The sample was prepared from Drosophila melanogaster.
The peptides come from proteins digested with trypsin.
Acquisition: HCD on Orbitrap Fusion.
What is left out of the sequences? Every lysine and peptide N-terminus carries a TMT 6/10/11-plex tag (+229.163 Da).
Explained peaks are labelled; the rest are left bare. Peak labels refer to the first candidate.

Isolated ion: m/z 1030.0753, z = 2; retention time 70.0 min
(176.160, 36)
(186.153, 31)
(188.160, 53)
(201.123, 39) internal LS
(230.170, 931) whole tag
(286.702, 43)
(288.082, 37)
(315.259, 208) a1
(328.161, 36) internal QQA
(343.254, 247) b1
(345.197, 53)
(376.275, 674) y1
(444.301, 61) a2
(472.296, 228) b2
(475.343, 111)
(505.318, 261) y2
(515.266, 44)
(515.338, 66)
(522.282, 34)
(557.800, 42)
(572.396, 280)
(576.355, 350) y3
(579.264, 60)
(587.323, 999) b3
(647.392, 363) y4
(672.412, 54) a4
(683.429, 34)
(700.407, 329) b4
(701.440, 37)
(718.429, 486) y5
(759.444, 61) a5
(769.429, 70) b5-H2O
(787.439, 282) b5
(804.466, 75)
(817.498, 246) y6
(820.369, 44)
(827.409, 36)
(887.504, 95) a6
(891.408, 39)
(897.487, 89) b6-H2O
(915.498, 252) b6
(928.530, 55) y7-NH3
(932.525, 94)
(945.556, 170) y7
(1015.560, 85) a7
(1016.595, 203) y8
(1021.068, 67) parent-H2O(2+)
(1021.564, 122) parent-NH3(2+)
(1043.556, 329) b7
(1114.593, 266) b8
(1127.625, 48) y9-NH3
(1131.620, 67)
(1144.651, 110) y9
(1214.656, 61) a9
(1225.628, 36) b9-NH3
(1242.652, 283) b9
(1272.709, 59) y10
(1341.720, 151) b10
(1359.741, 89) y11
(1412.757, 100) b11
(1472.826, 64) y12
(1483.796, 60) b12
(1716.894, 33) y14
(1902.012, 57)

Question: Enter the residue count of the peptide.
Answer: 15 residues long.

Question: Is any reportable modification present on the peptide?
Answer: Modifications to report: none.

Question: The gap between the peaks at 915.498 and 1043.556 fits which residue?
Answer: Difference 128.058, in line with glutamine (Q) (residue mass 128.059).

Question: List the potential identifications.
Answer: IEDLSQQAQVAAAEK
Reliability: 0.99